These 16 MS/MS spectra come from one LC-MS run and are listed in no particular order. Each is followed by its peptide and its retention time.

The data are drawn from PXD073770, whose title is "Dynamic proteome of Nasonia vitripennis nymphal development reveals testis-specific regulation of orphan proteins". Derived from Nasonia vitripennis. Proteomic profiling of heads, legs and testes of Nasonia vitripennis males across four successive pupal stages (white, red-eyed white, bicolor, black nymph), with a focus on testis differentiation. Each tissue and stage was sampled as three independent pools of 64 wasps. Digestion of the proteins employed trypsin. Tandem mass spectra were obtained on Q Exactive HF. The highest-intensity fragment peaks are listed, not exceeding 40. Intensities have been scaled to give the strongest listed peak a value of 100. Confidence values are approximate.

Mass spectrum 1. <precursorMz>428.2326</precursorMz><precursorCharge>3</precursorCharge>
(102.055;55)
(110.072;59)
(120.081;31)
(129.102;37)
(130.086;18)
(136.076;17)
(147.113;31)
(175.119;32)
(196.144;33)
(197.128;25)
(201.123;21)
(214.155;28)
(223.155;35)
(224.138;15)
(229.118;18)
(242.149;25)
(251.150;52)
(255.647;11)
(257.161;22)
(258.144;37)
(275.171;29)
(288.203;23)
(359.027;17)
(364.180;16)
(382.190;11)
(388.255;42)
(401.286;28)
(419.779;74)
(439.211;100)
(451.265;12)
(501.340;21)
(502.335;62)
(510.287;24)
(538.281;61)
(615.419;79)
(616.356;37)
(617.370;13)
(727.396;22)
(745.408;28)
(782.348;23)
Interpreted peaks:
102.055  immonium E
110.072  immonium H
129.102  y1-H2O
130.086  y1-NH3
147.113  y1
201.123  int(VE-CO)
214.155  int(LQ-CO)
223.155  a2
229.118  int(VE)
242.149  int(LQ)
251.150  b2
257.161  y2-H2O
258.144  y2-NH3
275.171  y2
364.180  b3-H2O
382.190  b3
388.255  y3
439.211  b4
501.340  y4
510.287  a5
538.281  b5
727.396  y6-H2O
745.408  y6
782.348  b7
Top hit: HLMGVEDLLQK (very strong, 99%)
RT: 61.5 min

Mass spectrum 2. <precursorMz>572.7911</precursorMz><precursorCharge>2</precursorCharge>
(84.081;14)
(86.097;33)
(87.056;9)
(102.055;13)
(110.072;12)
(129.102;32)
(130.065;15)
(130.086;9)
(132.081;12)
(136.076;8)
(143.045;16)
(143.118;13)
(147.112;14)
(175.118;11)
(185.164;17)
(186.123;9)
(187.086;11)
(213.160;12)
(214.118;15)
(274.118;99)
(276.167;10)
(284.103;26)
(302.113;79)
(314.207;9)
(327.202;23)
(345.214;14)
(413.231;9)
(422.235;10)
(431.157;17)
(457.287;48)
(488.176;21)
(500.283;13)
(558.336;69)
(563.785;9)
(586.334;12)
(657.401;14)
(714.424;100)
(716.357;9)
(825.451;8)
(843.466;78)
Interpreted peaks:
84.081  immonium K-NH3
102.055  immonium E
129.102  y1-H2O
130.086  y1-NH3
147.112  y1
274.118  a2
284.103  b2-H2O
302.113  b2
413.231  y8-H2O^2+
422.235  y8^2+
431.157  b3
457.287  y4
488.176  b4
558.336  y5
563.785  parent-H2O^2+
657.401  y6
714.424  y7
825.451  y8-H2O
843.466  y8
Top hit: DWEGVTPGRK (very strong, 99%)
RT: 29.6 min

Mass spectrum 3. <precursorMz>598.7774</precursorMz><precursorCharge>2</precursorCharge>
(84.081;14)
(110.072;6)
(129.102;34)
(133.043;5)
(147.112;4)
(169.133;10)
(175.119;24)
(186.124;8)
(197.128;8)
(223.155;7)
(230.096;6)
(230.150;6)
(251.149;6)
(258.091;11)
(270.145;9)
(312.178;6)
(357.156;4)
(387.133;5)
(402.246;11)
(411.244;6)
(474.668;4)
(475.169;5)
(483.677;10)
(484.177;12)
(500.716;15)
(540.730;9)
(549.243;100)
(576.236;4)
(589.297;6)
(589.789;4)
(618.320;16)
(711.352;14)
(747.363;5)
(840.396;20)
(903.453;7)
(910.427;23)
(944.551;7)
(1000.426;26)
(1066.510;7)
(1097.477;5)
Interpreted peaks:
110.072  immonium H
133.043  immonium C(cam)
169.133  a2
175.119  y1
197.128  b2
230.096  int(PC(cam)-CO)
258.091  int(PC(cam))
312.178  y2
357.156  b3
387.133  int(PC(cam)E)
411.244  y3
500.716  y8^2+
540.730  y9-NH3^2+
549.243  y9^2+
711.352  y6
840.396  y7
1000.426  y8
1097.477  y9
Top hit: VPC(cam)ENGEVHR (very strong, 99%)
RT: 12.8 min

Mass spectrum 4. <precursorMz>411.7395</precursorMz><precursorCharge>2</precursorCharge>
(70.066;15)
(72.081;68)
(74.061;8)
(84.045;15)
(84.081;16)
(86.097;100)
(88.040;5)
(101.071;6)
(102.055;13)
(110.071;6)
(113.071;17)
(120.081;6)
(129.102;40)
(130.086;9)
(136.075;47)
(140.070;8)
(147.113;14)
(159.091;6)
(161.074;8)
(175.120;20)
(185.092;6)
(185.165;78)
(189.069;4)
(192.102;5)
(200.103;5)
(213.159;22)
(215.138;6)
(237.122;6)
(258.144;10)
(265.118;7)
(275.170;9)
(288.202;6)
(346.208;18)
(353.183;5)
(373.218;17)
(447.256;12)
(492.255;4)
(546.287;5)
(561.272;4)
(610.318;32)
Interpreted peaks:
72.081  immonium V
74.061  immonium T
84.045  immonium Q-NH3
84.081  immonium K-NH3
86.097  immonium L/I
101.071  immonium Q
129.102  y1-H2O
130.086  y1-NH3
136.075  immonium Y
147.113  y1
185.165  a2
200.103  int(AQ)
213.159  b2
237.122  int(YT-CO)
258.144  y2-NH3
265.118  int(YT)
275.170  y2
346.208  y3
447.256  y4
610.318  y5
Top hit: VLYTAQK (very strong, 99%)
RT: 19.8 min

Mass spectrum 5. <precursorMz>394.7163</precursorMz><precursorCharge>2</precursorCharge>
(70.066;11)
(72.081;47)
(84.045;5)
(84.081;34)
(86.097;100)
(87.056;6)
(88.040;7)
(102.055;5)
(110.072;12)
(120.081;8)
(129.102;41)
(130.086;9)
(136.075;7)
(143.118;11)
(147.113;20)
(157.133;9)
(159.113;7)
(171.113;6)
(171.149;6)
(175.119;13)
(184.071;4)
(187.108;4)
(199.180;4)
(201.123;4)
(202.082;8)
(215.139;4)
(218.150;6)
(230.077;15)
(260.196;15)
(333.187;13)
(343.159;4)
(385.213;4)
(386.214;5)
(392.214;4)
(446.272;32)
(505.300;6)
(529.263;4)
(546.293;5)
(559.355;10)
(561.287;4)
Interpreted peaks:
86.097  immonium L/I
87.056  a1
88.040  immonium D
175.119  y1
202.082  a2
230.077  b2
333.187  y3
343.159  b3
446.272  y4
559.355  y5
Top hit: NDIITGR (very strong, 98%)
RT: 24.5 min

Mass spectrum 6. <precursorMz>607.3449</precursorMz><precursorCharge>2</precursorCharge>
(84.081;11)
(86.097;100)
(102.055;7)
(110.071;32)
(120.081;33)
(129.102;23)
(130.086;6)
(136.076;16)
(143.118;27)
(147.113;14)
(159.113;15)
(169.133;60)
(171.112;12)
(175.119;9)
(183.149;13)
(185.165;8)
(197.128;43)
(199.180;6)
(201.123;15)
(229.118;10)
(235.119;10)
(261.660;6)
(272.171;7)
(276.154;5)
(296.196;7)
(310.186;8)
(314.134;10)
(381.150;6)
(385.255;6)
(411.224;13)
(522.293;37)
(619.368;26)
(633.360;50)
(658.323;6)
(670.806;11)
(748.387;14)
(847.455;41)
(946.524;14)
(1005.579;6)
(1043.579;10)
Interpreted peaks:
84.081  immonium K-NH3
86.097  immonium L/I
102.055  immonium E
120.081  immonium F
129.102  y1-H2O
130.086  y1-NH3
143.118  a2
147.113  y1
169.133  int(PV-CO)
171.112  b2
197.128  int(PV)
276.154  y2
296.196  int(PVV)
411.224  int(PVVD)
522.293  y9^2+
633.360  y5
748.387  y6
847.455  y7
946.524  y8
1043.579  y9
Top hit: GLPVVDPFLEK (very strong, 99%)
RT: 79.9 min

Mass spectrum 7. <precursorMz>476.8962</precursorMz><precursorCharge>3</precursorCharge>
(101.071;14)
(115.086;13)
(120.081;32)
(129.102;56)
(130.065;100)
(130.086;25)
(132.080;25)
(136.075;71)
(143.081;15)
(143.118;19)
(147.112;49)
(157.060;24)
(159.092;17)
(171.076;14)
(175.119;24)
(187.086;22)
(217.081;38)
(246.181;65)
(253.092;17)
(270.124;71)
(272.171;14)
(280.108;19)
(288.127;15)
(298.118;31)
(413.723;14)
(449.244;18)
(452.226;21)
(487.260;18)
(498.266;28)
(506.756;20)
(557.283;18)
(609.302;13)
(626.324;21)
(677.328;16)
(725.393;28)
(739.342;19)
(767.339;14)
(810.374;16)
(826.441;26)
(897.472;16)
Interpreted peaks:
101.071  immonium Q
129.102  y1-H2O
130.086  y1-NH3
147.112  y1
159.092  immonium W
246.181  y2
298.118  b2-H2O
413.723  y7^2+
449.244  y8^2+
498.266  y4
506.756  y9^2+
557.283  y10^2+
609.302  y5-NH3
626.324  y5
725.393  y6
826.441  y7
897.472  y8
Top hit: EWTDATVQHDVK (very strong, 99%)
RT: 31.4 min

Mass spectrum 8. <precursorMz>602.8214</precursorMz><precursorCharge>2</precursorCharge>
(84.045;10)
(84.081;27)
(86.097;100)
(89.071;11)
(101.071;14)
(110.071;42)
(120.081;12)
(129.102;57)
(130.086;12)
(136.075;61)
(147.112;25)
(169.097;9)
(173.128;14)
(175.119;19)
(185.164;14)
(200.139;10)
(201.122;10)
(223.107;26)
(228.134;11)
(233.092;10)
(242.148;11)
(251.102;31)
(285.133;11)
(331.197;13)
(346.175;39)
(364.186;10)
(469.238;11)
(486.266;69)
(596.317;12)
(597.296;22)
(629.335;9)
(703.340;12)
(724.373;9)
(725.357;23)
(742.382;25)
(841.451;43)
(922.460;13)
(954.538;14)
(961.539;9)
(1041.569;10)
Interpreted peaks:
84.045  immonium Q-NH3
84.081  immonium K-NH3
86.097  immonium L/I
101.071  immonium Q
129.102  y1-H2O
130.086  y1-NH3
136.075  immonium Y
147.112  y1
173.128  int(SI-CO)
200.139  int(VQ-CO)
201.122  int(SI)
223.107  a2
228.134  int(VQ)
233.092  b2-H2O
251.102  b2
346.175  b3-H2O
364.186  b3
469.238  y4-NH3
486.266  y4
597.296  y5-NH3
725.357  y6-NH3
742.382  y6
841.451  y7
954.538  y8
1041.569  y9
Top hit: YSIVQQPNQK (very strong, 99%)
RT: 29.2 min

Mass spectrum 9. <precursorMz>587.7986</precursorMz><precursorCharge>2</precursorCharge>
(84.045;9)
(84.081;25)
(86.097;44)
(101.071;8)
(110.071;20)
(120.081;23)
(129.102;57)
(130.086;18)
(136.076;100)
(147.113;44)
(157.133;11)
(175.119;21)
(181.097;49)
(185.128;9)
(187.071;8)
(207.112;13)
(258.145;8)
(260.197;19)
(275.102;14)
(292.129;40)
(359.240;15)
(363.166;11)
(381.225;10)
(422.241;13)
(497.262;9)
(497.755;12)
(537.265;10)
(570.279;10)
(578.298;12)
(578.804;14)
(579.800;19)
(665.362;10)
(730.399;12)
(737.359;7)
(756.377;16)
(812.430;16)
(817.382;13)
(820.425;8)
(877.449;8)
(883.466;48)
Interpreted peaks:
84.045  immonium Q-NH3
84.081  immonium K-NH3
101.071  immonium Q
120.081  immonium F
129.102  y1-H2O
130.086  y1-NH3
136.076  immonium Y
147.113  y1
258.145  y2-NH3
275.102  b2-NH3
292.129  b2
363.166  b3
422.241  y3
497.262  y8-H2O^2+
497.755  y8-NH3^2+
537.265  y4
665.362  y5
812.430  y6
883.466  y7
Top hit: YQAFKDFQK (very strong, 99%)
RT: 32.1 min

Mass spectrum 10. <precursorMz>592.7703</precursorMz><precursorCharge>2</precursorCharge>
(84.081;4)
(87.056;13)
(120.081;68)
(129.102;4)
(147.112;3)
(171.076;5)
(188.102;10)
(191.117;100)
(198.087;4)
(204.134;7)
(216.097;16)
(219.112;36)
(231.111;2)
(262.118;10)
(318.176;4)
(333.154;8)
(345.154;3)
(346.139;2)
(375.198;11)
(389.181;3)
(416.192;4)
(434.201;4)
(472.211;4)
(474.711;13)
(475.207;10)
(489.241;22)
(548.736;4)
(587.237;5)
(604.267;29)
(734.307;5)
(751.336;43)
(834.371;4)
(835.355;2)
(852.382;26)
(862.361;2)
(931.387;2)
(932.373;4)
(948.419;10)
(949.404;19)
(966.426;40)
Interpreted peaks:
84.081  immonium K-NH3
87.056  immonium N
120.081  immonium F
129.102  y1-H2O
147.112  y1
188.102  int(NT-CO)
191.117  a2
198.087  int(NT-H2O)
204.134  y2
216.097  int(NT)
219.112  b2
262.118  int(FN)
318.176  y3
333.154  b3
375.198  y4
416.192  b4-H2O
434.201  b4
472.211  y5-NH3
474.711  y9-H2O^2+
475.207  y9-NH3^2+
489.241  y5
548.736  y10-NH3^2+
587.237  y6-NH3
604.267  y6
734.307  y7-NH3
751.336  y7
834.371  y8-H2O
835.355  y8-NH3
852.382  y8
948.419  y9-H2O
949.404  y9-NH3
966.426  y9
Top hit: AFNTFDNGNGK (very strong, 99%)
RT: 31.1 min

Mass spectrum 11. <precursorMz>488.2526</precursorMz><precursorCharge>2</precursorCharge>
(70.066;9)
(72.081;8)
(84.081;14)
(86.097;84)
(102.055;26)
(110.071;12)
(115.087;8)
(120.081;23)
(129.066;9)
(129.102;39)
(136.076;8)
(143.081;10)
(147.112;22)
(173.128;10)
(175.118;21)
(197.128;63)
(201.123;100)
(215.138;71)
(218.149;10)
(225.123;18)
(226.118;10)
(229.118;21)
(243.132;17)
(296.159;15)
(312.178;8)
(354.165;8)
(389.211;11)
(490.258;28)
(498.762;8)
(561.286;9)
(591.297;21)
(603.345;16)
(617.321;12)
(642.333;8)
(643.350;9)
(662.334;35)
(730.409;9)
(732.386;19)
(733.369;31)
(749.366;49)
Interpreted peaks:
84.081  immonium K-NH3
86.097  immonium L/I
102.055  a1
129.102  y1-H2O
147.112  y1
215.138  a2
225.123  b2-H2O
243.132  b2
296.159  b3-H2O
591.297  y5
662.334  y6
733.369  y7
Top hit: EIAAEDSIK (very strong, 99%)
RT: 27.6 min

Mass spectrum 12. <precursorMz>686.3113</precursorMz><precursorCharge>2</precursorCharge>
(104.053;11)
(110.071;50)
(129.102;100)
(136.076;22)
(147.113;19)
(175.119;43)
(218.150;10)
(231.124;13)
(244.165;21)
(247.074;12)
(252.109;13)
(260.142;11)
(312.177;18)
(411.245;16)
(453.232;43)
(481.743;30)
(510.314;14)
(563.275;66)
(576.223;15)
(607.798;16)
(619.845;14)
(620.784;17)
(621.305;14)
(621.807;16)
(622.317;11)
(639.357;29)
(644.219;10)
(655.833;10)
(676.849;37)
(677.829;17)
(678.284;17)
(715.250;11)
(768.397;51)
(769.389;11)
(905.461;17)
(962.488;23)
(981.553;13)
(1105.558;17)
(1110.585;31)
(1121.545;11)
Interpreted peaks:
104.053  immonium M
110.071  immonium H
136.076  immonium Y
175.119  y1
247.074  b2
312.177  y2
411.245  y3
453.232  y7^2+
481.743  y8^2+
510.314  y4
563.275  y9^2+
620.784  y10^2+
639.357  y5
715.250  b6-H2O
768.397  y6
905.461  y7
962.488  y8
Top hit: MDYGHEEVVHR (very strong, 99%)
RT: 21.4 min

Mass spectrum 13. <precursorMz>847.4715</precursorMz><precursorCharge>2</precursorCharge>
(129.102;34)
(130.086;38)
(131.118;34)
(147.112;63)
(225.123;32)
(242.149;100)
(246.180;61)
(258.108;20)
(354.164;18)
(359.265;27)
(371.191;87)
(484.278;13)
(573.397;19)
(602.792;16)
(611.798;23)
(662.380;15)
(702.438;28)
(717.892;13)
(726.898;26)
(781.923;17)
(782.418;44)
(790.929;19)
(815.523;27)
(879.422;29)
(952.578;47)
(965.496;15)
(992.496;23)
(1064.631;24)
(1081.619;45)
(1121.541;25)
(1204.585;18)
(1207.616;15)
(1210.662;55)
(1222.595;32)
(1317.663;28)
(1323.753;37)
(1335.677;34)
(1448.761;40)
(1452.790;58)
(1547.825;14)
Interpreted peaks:
129.102  y1-H2O
130.086  y1-NH3
147.112  y1
225.123  b2-NH3
242.149  b2
246.180  y2
258.108  int(QE)
354.164  b3-NH3
359.265  y3
371.191  b3
484.278  b4
573.397  y5
602.792  b10-H2O^2+
611.798  b10^2+
662.380  y11^2+
702.438  y6
717.892  y12-H2O^2+
726.898  y12^2+
781.923  y13-H2O^2+
782.418  y13-NH3^2+
790.929  y13^2+
815.523  y7
879.422  b7
952.578  y8
992.496  b8
1081.619  y9
1121.541  b9
1204.585  b10-H2O
1210.662  y10
1222.595  b10
1317.663  b11-H2O
1323.753  y11
1335.677  b11
1448.761  b12
1452.790  y12
1547.825  b13
Top hit: IQELEEHIETLLVK (very strong, 99%)
RT: 73.2 min

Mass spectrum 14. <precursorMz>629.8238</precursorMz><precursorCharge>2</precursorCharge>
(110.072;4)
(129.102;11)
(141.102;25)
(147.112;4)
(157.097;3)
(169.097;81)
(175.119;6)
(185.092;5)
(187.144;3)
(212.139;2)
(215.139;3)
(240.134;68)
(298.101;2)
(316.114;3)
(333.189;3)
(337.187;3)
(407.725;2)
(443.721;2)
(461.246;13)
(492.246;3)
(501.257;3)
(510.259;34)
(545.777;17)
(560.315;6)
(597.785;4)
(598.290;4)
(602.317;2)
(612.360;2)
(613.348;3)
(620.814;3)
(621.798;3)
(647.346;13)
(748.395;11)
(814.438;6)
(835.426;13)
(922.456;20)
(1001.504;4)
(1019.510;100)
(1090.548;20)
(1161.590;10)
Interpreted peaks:
129.102  int(VG-CO)
141.102  a2
157.097  int(VG)
169.097  b2
175.119  y1
185.092  int(PS)
212.139  a3
240.134  b3
333.189  y3
337.187  b4
461.246  y5
501.257  y11-H2O^2+
510.259  y11^2+
545.777  y12^2+
560.315  y6
620.814  parent-H2O^2+
647.346  y7
748.395  y8
835.426  y9
922.456  y10
1001.504  y11-H2O
1019.510  y11
1090.548  y12
1161.590  y13
Top hit: PAAPSSTSVGAASR (very strong, 99%)
RT: 20.2 min

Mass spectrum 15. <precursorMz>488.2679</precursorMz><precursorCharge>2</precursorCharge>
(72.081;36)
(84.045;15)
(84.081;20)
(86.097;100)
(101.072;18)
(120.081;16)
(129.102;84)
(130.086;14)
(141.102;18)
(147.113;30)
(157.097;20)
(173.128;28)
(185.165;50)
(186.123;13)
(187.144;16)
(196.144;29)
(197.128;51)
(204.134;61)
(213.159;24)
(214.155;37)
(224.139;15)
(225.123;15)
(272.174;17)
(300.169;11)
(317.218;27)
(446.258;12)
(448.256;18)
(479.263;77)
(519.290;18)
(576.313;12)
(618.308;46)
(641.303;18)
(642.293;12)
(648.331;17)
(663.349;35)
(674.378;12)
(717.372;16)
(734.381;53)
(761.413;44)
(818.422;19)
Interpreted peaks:
84.045  immonium Q-NH3
84.081  immonium K-NH3
86.097  immonium L/I
101.072  a1
129.102  y1-H2O
130.086  y1-NH3
147.113  y1
186.123  y2-H2O
204.134  y2
214.155  a2
224.139  b2-H2O
225.123  b2-NH3
317.218  y3
448.256  y4
479.263  parent-H2O^2+
576.313  y5
641.303  b6-H2O
642.293  b6-NH3
663.349  y6
734.381  y7
Top hit: QLASQMLGK (very strong, 99%)
RT: 35.5 min

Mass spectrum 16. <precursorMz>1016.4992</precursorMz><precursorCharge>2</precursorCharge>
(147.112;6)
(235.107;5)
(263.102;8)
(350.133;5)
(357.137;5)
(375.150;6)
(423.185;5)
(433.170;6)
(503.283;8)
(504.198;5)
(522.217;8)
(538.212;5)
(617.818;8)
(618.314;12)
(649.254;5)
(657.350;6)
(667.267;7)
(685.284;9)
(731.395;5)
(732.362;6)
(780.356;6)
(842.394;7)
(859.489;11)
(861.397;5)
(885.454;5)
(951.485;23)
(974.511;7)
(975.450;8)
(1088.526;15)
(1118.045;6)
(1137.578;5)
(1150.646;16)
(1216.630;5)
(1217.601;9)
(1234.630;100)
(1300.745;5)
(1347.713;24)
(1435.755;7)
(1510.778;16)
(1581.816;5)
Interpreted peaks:
147.112  y1
235.107  a2
263.102  b2
350.133  b3
375.150  int(DSTA)
423.185  int(STAY)
433.170  b4-H2O
503.283  y4
522.217  b5
617.818  y10^2+
618.314  y5
667.267  b6-H2O
685.284  b6
731.395  y6
780.356  b7-H2O
859.489  y7
885.454  y15^2+
974.511  y8
1137.578  y9
1216.630  y10-H2O
1217.601  y10-NH3
1234.630  y10
1347.713  y11
1510.778  y12
1581.816  y13
Top hit: FDSTAYLPYDKLDENIK (very strong, 99%)
RT: 67.8 min